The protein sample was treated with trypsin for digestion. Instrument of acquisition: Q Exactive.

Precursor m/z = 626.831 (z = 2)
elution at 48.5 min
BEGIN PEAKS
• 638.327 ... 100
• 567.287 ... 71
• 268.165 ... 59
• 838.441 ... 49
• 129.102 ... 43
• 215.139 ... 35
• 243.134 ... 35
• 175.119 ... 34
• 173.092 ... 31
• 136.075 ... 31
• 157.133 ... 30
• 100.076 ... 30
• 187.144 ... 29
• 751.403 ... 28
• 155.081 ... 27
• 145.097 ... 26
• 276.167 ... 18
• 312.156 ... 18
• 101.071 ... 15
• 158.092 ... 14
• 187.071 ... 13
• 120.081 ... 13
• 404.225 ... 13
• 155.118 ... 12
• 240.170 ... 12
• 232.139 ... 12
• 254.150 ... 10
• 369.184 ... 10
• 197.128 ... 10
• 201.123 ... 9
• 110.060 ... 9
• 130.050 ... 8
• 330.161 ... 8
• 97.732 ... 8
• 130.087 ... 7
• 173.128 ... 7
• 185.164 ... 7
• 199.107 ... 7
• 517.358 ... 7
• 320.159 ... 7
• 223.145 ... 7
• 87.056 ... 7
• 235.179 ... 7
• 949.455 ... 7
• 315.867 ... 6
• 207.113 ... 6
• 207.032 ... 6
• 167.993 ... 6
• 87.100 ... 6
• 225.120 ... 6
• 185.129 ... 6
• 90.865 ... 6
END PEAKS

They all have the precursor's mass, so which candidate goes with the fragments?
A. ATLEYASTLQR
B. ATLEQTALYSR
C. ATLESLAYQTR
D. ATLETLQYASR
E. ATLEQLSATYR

Pick C, ATLESLAYQTR.

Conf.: near certain
What each peak is: y5 at 638.327; y4 at 567.287; b3-18 at 268.165; y7 at 838.441; internal TL at 215.139; internal LE at 243.134; y1 at 175.119; b2 at 173.092; Imm-Y at 136.075; internal LA-28 at 157.133; internal TL-28 at 187.144; y6 at 751.403; b2-18 at 155.081; a2 at 145.097; y2 at 276.167; Imm-Q at 101.071; y1-17 at 158.092; y3 at 404.225; internal TL-18 at 197.128; internal SL at 201.123; internal SL-28 at 173.128; internal LA at 185.129